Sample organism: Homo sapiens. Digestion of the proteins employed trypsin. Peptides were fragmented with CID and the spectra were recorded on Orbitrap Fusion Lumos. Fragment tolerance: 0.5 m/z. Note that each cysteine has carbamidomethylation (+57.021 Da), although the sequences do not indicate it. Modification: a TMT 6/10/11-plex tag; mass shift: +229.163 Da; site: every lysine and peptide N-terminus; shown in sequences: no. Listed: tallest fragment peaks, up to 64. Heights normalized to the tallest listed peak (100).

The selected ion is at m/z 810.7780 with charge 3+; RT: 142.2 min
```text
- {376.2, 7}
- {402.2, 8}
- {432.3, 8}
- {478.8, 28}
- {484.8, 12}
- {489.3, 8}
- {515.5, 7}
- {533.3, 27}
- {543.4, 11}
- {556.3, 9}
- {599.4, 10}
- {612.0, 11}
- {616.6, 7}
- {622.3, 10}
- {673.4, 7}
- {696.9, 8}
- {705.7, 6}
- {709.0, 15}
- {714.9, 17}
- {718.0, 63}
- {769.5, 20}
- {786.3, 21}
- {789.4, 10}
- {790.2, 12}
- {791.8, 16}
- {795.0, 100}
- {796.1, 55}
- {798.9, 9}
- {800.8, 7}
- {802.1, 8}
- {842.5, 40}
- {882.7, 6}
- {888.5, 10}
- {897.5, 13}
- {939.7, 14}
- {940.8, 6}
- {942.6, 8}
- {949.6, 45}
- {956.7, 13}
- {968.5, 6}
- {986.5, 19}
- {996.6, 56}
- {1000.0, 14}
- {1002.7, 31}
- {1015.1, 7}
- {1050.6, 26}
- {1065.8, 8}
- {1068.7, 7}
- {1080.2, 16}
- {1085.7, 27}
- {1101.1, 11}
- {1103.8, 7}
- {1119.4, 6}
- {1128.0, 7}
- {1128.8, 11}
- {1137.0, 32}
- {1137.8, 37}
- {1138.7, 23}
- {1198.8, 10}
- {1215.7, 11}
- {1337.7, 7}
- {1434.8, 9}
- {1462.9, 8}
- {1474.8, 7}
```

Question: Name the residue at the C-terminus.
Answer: It is arginine (R).

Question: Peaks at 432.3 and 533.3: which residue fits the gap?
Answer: A residue mass of 101.0, that of threonine (T), matches the observed gap of 101.0.

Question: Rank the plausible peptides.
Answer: TTTPPDSGVLFEGLGISTRPR [0.99]

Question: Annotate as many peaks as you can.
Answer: 956.7 y9, 478.8 y9²⁺, 795.0 y15²⁺, 949.6 y18²⁺, 1000.0 y19²⁺, 1050.6 y20²⁺, 432.3 b2, 533.3 b3, 842.5 b6, 986.5 b8, 1198.8 b10, 1474.8 b12, 1080.2 b19²⁺, 1128.8 b20²⁺, 599.4 y5-NH3, 769.5 y7-NH3, 1215.7 y11-NH3, 515.5 b3-H2O, 968.5 b8-H2O, 942.6 b17-H2O²⁺, 543.4 y10²⁺ or b9²⁺, 1085.7 y10 or b9

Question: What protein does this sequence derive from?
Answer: E3 ubiquitin-protein ligase Topors (TOPORS, Q9NS56), residues 203 to 223.

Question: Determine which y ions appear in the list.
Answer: y9, y15, y18, y19 and y20.

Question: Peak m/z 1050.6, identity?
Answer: Assignment for m/z 1050.6: y20²⁺, i.e. the last 20 residues (TTPPDSGVLFEGLGISTRPR), charge 2+.